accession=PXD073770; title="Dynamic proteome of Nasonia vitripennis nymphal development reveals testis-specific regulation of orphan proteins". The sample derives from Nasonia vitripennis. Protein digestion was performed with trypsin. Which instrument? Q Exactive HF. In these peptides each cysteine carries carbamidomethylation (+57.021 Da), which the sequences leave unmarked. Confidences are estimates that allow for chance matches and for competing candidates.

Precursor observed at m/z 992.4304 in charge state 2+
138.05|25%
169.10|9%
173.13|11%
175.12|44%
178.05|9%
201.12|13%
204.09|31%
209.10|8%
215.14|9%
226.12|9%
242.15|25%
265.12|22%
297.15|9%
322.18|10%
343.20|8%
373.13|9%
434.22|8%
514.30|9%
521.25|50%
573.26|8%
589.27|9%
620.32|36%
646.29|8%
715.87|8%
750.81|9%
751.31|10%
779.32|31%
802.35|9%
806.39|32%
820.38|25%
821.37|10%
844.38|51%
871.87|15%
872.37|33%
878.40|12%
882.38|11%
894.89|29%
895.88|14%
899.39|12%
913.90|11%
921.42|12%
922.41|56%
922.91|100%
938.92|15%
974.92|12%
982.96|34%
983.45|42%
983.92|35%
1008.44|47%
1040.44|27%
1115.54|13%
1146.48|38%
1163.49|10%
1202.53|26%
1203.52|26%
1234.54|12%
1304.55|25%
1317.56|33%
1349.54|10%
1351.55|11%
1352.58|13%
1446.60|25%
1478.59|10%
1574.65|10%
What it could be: unidentified
Neutral mass: 1982.846 Da